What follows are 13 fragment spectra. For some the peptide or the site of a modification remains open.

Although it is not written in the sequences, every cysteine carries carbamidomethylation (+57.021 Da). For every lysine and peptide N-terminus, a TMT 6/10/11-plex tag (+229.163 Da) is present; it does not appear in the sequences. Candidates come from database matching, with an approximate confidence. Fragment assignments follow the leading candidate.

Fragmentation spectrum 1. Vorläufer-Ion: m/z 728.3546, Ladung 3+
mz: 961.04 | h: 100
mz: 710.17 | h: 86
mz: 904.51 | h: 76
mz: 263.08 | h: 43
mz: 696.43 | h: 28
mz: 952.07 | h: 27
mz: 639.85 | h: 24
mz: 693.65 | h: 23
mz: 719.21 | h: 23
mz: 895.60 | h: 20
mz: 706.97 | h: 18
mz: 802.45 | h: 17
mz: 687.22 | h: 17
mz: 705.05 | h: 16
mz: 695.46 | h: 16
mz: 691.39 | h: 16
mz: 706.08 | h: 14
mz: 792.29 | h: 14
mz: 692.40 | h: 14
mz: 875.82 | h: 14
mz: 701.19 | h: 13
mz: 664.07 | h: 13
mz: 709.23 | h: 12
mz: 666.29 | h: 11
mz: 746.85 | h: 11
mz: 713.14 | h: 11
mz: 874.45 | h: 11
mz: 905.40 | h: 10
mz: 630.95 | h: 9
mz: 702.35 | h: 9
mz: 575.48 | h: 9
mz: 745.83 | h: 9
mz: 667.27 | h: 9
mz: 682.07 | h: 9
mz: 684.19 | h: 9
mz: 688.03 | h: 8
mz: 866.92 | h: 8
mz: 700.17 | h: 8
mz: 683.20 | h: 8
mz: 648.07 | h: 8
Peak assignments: y2 (263.08); y6 (691.39); y7 (792.29); b8^2+ (575.48); b9^2+ (639.85); b10^2+ (696.43); b11^2+ (746.85); b13^2+ (875.82); b14^2+ (904.51); b15^2+ (961.04); b9-H2O^2+ (630.95); b12-H2O^2+ (802.45); b13-H2O^2+ (866.92); b14-H2O^2+ (895.60); b15-H2O^2+ (952.07)
Top candidate: EITFENGEELTEEGLPF
Probability correct: 0.90
Not ruled out: none
Monoisotopic mass: 2182.0521 Da
Termini: one end was not made by the enzyme

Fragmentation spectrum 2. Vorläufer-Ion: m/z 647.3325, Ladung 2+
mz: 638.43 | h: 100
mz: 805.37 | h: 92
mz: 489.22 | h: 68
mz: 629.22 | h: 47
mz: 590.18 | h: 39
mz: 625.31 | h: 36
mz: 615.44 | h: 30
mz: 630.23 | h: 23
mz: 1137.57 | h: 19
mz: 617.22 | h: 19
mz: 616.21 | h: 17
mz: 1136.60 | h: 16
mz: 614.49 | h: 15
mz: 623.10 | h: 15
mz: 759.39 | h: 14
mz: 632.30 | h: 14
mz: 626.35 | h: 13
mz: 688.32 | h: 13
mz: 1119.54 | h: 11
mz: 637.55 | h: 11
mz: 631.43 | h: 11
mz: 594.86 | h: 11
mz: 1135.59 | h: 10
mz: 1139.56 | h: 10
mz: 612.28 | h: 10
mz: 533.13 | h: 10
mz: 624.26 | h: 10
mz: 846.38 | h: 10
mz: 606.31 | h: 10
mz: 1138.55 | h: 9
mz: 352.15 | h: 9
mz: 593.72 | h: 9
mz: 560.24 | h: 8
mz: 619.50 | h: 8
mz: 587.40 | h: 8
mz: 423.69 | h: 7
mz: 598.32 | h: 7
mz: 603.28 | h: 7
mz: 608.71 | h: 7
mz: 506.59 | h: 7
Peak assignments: y6 (606.31); y9 (805.37); b3 (489.22); b4 (560.24); b5 (617.22); b6 (688.32); b7 (759.39); b8 (846.38); b11 (1119.54); precursor-H2O^2+ (638.43)
Top candidate: GSDAGAASTTAR
Probability correct: 0.99
Not ruled out: none
Monoisotopic mass: 1292.6523 Da
Termini: one end was not made by the enzyme

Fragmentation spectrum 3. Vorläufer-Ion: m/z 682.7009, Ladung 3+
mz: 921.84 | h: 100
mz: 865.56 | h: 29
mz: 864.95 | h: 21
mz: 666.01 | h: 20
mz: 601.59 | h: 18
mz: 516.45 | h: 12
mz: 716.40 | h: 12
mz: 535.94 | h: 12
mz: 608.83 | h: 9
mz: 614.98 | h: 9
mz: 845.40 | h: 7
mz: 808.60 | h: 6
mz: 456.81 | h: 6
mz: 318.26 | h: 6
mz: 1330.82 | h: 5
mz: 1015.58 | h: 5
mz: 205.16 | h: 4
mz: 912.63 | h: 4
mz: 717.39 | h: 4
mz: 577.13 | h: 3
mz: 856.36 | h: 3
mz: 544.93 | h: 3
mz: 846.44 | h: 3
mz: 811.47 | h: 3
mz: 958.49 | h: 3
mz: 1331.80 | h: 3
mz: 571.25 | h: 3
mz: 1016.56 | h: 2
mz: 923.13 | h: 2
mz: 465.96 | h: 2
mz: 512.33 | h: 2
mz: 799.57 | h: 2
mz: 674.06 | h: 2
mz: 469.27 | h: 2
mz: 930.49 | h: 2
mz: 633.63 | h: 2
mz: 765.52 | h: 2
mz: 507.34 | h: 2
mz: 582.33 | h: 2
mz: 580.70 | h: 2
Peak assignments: y1 (205.16); y2 (318.26); y6 (716.40); y7 (845.40); y8 (958.49); y9 (1015.58); b3 (469.27); b4 (582.33); b8 (930.49); b9^2+ (516.45); b10^2+ (544.93); b11^2+ (601.59); b12 (1330.82); b12^2+ (666.01); b15^2+ (808.60); b16^2+ (864.95); b17^2+ (921.84); b7-H2O (765.52); b10-H2O^2+ (535.94); b15-H2O^2+ (799.57); y6 isotope (717.39); y7 isotope (846.44); y9 isotope (1016.56); b12 isotope (1331.80)
Top candidate: APALGGSFTGLEPMGLIW
Probability correct: 0.90
Not ruled out: none
Monoisotopic mass: 2045.0859 Da
Termini: one end was not made by the enzyme

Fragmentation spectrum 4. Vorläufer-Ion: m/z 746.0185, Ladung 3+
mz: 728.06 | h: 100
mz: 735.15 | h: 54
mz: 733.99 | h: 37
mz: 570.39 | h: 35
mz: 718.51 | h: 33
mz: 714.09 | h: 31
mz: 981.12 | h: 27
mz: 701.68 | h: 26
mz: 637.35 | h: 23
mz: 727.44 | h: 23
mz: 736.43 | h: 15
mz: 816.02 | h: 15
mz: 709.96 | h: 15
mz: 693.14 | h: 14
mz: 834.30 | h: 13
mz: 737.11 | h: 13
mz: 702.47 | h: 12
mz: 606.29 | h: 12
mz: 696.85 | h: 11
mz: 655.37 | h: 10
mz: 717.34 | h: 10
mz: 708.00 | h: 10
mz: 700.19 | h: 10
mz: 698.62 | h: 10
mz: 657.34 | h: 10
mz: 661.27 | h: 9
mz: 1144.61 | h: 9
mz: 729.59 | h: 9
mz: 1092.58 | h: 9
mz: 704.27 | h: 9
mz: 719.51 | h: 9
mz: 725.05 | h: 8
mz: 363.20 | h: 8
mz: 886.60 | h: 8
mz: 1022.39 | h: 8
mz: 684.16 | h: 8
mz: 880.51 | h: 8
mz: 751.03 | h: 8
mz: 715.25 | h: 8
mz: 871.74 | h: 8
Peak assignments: y3 (363.20); y5 (606.29); y6 (735.15); y7 (834.30); y9 (1092.58); b3 (570.39); b4 (657.34); b6 (886.60); b8 (1144.61); b9^2+ (637.35); b10^2+ (701.68); b12^2+ (816.02); b13^2+ (880.51); b15^2+ (981.12); y6-H2O (717.34); b16-H2O^2+ (1022.39)
Top candidate: NIISNDEEEEVEENSTR
Probability correct: 0.99
Not ruled out: none
Monoisotopic mass: 2235.0342 Da
Termini: one end was not made by the enzyme

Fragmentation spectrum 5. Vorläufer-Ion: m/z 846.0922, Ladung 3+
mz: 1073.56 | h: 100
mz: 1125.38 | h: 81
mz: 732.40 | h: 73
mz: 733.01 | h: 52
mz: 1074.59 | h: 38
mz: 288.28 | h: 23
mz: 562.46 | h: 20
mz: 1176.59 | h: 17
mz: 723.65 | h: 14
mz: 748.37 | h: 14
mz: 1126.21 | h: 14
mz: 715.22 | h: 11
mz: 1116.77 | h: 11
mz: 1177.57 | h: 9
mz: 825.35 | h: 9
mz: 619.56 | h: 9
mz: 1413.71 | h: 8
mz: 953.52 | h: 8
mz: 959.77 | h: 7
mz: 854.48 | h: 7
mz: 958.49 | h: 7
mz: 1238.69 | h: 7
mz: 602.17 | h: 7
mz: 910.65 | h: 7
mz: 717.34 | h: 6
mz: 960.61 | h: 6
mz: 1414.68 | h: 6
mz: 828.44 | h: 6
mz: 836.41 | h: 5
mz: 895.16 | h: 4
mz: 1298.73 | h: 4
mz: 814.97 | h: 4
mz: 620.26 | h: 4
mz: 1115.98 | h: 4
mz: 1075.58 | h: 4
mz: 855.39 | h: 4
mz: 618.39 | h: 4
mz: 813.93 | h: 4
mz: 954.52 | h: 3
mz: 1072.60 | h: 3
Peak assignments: y2 (288.28); y5 (618.39); y6 (717.34); y7 (854.48); y8 (953.52); y10^2+ (562.46); y11 (1238.69); y13^2+ (732.40); y16^2+ (895.16); b4 (748.37); b6 (958.49); b7 (1073.56); b9 (1298.73); b10 (1413.71); b14^2+ (910.65); b18^2+ (1125.38); y7-H2O (836.41); y13-H2O^2+ (723.65); b5-NH3 (828.44); b18-H2O^2+ (1115.98); b18-NH3^2+ (1116.77); y7 isotope (855.39); y8 isotope (954.52); b7 isotope (1074.59); b10 isotope (1414.68)
Top candidate: QCETPLDPQN[+0.9840]GIVHVNTDIR
Probability correct: 0.98
Not ruled out: none
Monoisotopic mass: 2535.2590 Da

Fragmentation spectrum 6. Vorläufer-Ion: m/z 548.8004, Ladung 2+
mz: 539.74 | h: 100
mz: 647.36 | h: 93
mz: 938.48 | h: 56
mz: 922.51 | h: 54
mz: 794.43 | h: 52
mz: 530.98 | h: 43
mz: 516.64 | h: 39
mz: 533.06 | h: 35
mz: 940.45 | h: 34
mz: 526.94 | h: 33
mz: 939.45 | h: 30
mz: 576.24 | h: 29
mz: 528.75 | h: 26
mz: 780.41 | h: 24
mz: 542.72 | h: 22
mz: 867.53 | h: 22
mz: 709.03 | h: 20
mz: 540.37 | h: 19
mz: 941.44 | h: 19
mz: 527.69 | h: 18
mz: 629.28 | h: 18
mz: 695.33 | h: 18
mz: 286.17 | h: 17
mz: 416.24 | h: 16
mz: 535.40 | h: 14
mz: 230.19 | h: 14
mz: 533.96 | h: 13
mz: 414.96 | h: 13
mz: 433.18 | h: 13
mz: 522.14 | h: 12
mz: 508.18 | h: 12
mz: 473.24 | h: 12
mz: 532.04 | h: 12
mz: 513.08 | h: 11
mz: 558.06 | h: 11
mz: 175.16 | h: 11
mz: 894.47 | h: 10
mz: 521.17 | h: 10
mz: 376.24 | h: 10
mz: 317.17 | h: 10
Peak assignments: y1 (175.16); y4 (521.17); y7 (780.41); b1 (317.17); b4 (576.24); b5 (647.36); b6 (794.43); b7 (922.51); y2-NH3 (286.17); y3-NH3 (433.18); b5-H2O (629.28); a2 (376.24); a7 (894.47); precursor-H2O^2+ (539.74)
Top candidate: SSATAFQR
Probability correct: 0.98
Not ruled out: none
Monoisotopic mass: 1095.5876 Da
Termini: one end was not made by the enzyme

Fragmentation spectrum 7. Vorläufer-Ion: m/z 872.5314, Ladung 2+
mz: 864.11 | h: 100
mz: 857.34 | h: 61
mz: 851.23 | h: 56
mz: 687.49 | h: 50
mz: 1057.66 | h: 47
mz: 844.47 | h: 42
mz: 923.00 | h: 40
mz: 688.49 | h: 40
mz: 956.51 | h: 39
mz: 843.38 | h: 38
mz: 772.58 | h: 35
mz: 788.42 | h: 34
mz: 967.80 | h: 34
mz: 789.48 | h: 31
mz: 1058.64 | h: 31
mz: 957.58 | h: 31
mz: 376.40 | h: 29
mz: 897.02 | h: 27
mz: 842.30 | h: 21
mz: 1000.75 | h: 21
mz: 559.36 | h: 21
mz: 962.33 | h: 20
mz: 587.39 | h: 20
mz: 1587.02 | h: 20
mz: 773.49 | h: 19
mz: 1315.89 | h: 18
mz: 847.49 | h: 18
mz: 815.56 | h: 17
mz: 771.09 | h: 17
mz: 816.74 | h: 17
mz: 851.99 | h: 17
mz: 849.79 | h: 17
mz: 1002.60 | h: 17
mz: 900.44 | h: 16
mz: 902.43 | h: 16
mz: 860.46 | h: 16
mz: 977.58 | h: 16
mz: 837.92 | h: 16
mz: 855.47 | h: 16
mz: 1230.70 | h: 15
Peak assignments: y1 (376.40); y4 (687.49); y5 (788.42); b3 (559.36); b6 (843.38); b7 (956.51); b8 (1057.66); a6 (815.56); b7 isotope (957.58); b8 isotope (1058.64)
Top candidate: SIENGLLTPTLK
Probability correct: 0.70
Not ruled out: other, 0.30

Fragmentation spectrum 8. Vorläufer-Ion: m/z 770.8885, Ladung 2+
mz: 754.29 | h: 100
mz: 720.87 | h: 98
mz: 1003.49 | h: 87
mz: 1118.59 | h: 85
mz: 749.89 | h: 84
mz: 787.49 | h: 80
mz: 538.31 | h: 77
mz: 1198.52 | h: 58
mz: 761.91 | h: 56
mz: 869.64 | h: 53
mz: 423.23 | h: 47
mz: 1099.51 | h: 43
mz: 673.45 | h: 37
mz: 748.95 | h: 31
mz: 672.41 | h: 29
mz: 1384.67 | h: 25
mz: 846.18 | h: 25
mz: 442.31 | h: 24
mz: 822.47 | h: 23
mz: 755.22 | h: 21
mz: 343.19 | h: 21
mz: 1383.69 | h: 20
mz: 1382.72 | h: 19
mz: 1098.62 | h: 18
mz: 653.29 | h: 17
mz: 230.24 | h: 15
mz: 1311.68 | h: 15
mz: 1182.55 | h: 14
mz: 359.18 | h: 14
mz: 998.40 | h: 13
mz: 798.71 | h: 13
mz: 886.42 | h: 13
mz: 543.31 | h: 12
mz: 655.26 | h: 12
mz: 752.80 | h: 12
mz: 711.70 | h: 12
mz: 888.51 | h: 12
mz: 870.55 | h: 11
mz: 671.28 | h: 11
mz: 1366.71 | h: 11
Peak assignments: y3 (423.23); y4 (538.31); y5 (653.29); y6 (754.29); y8 (998.40); y9 (1099.51); y10 (1198.52); b1 (343.19); b2 (442.31); b3 (543.31); b4 (672.41); b5 (787.49); b6 (888.51); b7 (1003.49); b8 (1118.59); b10 (1366.71); precursor-H2O^2+ (761.91); y6 isotope (755.22)
Top candidate: IVTEDTDDFTR
Probability correct: 0.99
Not ruled out: none
Monoisotopic mass: 1539.7620 Da
Termini: one end was not made by the enzyme

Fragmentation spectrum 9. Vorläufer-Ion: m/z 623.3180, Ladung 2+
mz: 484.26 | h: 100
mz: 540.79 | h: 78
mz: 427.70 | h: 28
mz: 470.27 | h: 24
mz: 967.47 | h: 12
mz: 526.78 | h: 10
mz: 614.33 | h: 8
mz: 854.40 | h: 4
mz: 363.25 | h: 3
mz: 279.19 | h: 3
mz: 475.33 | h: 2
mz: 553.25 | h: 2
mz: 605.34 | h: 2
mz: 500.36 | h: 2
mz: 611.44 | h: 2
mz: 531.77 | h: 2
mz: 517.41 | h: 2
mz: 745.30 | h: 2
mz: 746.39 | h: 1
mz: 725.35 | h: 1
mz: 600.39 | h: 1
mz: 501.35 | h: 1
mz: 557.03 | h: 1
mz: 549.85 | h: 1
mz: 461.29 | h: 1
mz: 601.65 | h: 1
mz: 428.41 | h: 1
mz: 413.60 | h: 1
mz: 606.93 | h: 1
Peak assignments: y2 (279.19); b3 (553.25); b5 (725.35); b5^2+ (363.25); b6 (854.40); b6^2+ (427.70); b7 (967.47); b7^2+ (484.26); b8^2+ (540.79); b7-H2O^2+ (475.33); precursor-H2O^2+ (614.33)
Top candidate: ADHGDEILF
Probability correct: 0.99
Not ruled out: none
Monoisotopic mass: 1244.6240 Da
Termini: one end was not made by the enzyme

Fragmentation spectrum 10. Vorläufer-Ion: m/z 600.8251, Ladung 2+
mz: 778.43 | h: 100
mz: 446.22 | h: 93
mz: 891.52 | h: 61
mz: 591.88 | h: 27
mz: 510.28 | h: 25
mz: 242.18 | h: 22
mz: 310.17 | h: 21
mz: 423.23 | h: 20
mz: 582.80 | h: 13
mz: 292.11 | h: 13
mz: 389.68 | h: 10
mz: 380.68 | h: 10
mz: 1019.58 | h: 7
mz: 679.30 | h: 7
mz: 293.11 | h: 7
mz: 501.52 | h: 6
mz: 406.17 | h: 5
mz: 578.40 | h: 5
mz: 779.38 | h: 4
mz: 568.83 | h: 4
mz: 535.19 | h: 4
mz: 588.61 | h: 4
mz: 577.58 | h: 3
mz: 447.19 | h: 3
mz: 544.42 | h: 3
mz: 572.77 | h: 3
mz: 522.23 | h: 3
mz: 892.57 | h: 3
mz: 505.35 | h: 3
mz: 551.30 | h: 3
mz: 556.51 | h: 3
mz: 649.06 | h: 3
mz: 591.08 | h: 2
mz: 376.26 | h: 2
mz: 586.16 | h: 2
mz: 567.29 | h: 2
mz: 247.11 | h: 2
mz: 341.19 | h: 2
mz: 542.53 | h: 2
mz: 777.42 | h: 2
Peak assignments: y2 (310.17); y3 (423.23); y4 (522.23); b3 (578.40); b4 (679.30); b5 (778.43); b6 (891.52); b7 (1019.58); y2-H2O (292.11); y3-NH3 (406.17); y4-NH3 (505.35); precursor-H2O^2+ (591.88); b5 isotope (779.38); b6 isotope (892.57)
Top candidate: YNATVIQY
Probability correct: 0.99
Not ruled out: none
Monoisotopic mass: 1199.6389 Da
Termini: one end was not made by the enzyme

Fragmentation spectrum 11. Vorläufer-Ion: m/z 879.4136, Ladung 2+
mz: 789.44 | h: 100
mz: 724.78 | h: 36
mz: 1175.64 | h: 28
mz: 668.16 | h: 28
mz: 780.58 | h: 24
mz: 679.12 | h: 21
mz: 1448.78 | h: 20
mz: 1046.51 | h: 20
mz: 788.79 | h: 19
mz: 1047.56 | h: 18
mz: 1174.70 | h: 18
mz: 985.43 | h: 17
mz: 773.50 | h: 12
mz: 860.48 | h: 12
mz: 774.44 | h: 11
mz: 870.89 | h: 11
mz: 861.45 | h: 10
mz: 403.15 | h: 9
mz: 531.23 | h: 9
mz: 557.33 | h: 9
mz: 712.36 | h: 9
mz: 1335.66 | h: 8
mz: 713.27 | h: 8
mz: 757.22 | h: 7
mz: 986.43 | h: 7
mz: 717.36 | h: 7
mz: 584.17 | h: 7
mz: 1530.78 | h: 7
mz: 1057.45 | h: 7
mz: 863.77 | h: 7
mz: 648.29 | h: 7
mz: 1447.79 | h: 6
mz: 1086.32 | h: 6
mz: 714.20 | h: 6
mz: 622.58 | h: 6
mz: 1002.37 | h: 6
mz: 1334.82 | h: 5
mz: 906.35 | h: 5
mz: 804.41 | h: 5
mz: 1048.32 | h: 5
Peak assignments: y4 (584.17); y5 (712.36); y7 (985.43); b3 (557.33); b5 (773.50); b6 (860.48); b7 (1046.51); b8 (1174.70); b9 (1334.82); b10 (1447.79); y7 isotope (986.43)
Top candidate: LDVDTSWQCLEY
Probability correct: 0.99
Not ruled out: none
Monoisotopic mass: 1756.8181 Da
Termini: one end was not made by the enzyme

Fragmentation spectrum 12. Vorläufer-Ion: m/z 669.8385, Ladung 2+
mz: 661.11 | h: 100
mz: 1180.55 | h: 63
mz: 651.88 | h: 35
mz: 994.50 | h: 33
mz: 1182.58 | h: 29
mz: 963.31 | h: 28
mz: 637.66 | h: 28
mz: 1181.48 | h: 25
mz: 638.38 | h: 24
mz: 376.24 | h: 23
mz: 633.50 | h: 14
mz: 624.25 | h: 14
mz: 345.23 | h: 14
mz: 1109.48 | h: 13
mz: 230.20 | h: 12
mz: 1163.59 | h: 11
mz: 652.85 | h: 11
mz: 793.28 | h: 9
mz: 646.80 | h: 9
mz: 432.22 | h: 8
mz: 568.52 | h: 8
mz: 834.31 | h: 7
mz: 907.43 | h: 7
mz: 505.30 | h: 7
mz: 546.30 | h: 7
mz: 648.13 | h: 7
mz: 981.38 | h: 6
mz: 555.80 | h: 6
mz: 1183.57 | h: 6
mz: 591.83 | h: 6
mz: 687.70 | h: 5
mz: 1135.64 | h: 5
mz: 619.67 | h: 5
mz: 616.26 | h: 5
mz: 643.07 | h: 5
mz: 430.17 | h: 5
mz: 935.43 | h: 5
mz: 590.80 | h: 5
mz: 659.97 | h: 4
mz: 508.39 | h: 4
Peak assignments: y1 (376.24); y2 (505.30); y3 (633.50); y4 (793.28); y5 (907.43); y6 (994.50); b1 (345.23); b2 (432.22); b3 (546.30); b5 (834.31); b6 (963.31); y3-NH3 (616.26); a6 (935.43); precursor-H2O^2+ (661.11)
Top candidate: DSNCQEK
Probability correct: 0.99
Not ruled out: none
Monoisotopic mass: 1337.6651 Da
Termini: one end was not made by the enzyme

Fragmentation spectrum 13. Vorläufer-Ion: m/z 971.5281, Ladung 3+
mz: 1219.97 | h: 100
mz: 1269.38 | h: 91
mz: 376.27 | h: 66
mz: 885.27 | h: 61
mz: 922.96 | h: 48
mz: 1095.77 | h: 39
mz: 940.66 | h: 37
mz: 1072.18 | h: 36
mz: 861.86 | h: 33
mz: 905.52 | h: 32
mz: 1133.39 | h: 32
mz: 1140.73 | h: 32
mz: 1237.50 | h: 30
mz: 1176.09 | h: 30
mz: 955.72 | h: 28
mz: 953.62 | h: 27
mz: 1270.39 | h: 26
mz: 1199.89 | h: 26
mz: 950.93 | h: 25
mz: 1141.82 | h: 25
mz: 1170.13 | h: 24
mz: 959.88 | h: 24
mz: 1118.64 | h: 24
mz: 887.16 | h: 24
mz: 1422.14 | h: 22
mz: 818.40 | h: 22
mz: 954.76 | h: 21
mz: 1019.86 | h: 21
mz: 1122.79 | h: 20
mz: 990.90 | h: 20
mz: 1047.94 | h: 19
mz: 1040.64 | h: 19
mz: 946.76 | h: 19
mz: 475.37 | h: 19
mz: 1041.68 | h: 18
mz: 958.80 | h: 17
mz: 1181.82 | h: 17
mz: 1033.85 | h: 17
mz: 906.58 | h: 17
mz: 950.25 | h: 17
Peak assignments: y1 (376.27); y2 (475.37); y6 (818.40); y7 (905.52); y15^2+ (887.16); y19^2+ (1072.18); b8 (940.66); b10 (1140.73); b17^2+ (922.96); b19^2+ (1047.94); b23^2+ (1219.97); b24^2+ (1269.38); b10-H2O (1122.79); y7 isotope (906.58); b10 isotope (1141.82)
Top candidate: LILGSGGLSIGQAGEFDYSGSQAVK
Probability correct: 0.90
Not ruled out: none
Monoisotopic mass: 2911.5697 Da
Termini: one end was not made by the enzyme

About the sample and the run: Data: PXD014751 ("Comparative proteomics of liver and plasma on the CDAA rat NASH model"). Sample source (organism): Rattus norvegicus. Experimental condition: strain: Han Wistar (RjHan:WI); time: 12 weeks on diet; diet: CDAA and CSAA animals mixed in one TMT plex. Digestion was done with trypsin. Fragmentation was carried out by CID, with Orbitrap Fusion Lumos as the instrument. MS2 resolution: low (0.5 m/z tolerance).